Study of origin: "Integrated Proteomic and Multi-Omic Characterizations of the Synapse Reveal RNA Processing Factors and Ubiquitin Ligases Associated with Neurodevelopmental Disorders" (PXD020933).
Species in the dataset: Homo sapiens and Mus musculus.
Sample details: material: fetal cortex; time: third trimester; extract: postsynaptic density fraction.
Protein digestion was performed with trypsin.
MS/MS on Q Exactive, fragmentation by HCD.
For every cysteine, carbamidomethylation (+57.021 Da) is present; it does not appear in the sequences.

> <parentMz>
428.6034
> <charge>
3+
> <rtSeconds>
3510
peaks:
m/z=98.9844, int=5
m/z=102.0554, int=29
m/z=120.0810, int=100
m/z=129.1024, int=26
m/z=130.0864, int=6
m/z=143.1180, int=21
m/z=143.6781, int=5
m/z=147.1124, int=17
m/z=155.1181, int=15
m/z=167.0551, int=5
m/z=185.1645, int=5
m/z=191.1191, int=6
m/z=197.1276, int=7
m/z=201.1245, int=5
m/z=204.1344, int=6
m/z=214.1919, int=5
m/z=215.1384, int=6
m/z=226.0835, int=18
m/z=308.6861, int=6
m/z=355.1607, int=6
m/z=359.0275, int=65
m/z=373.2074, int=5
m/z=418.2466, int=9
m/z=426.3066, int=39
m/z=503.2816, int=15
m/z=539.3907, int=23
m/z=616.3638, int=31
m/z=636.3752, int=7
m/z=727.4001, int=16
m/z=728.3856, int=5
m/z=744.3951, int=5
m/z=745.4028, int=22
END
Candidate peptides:
#1 KILAIELENLK (confident, 99%)
Modified residues: none | Chemical formula: C59H106N14O17 | Calculated monoisotopic mass: 1282.7860 Da | Precursor error: +1.8 ppm | Matched intensity: 45% | Cleavages seen: 5 of 10 | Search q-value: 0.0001 | Source protein: Shootin-1 (SHTN1, A0MZ66) | Organism: Homo sapiens | Neutral mass: 1282.788 Da
Peak annotations: 102.0554 immonium E; 129.1024 y1-H2O; 130.0864 y1-NH3; 147.1124 y1; 214.1919 a2; 308.6861 y5 2+; 373.2074 y6 2+; 426.3066 b4; 503.2816 y4; 539.3907 b5; 616.3638 y5; 727.4001 y6-H2O; 728.3856 y6-NH3; 745.4028 y6